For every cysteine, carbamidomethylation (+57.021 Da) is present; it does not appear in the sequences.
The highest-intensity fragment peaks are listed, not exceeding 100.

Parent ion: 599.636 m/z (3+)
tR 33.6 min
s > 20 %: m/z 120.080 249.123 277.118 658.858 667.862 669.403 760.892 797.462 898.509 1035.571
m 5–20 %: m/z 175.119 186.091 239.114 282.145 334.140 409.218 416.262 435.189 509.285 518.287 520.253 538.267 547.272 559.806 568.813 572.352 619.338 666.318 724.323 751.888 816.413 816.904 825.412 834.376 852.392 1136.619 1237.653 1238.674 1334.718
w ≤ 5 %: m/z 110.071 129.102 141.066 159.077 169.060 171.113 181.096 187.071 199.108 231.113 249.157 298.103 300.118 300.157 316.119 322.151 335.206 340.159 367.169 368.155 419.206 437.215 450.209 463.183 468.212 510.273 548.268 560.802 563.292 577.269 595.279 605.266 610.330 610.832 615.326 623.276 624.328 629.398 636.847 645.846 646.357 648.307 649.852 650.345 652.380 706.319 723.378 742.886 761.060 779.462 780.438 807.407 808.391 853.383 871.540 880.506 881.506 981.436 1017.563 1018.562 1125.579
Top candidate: FEGEPTTHTQPGVQLR
Chance of being right: 0.99
PTMs: none
Formula: C78H121N23O26
Calculated monoisotopic mass: 1795.8853 Da
Share of listed intensity explained: 82%
Backbone bonds with an ion: 13 of 15
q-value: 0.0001
Measured neutral mass: 1795.886 Da
Order not fixed by the main ion series: G12-V13, Q14-L15
Peak annotations:
y6	669.403
Imm-F	120.080
y12 2+	667.862
a2	249.123
y8	898.509
y14 2+	760.892
b2	277.118
y7	797.462
y9	1035.571
y12-H2O 2+	658.858
b3	334.140
y10	1136.619
y9 2+	518.287
y15 2+	825.412
y10 2+	568.813
y14-H2O 2+	751.888
y9-H2O 2+	509.285
y10-H2O 2+	559.806
internal PTTHTQ	666.318
y15-H2O 2+	816.413
internal TH	239.114
y11	1237.653
y5	572.352
y15-NH3 2+	816.904
y3	416.262
y11 2+	619.338
y12	1334.718
y1	175.119
internal PTT-H2O	282.145
a4	435.189
y6-NH3	652.380
internal PTTH	437.215
y6 2+	335.206
y13-H2O 2+	723.378
internal EG	187.071
Imm-H	110.071
y7-NH3	780.438
internal PT	199.108
y8-H2O isotope	881.506
b4	463.183
y8-H2O	880.506
internal PT-CO	171.113
y11-H2O 2+ isotope	610.832
y11-H2O 2+	610.330
internal TTH	340.159
internal PT-H2O	181.096
internal PTT	300.157
internal EG-CO	159.077
internal EG-H2O	169.060
y9-H2O	1017.563
internal TTH-H2O	322.151

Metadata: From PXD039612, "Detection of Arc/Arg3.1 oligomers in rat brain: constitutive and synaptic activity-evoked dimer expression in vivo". Organism: Rattus norvegicus. DSG-crosslinked tissue lysates immunoprecipitated (anti-Arc antibody or nanobody), SDS-PAGE, Coomassie-stained bands excised, in-gel trypsin digest; nanoLC C18 with Exploris 480, FAIMS (CV -45/-65 V), DDA. Digestion enzyme: trypsin. Instrument used: Orbitrap Exploris 480. Fragmentation used: HCD.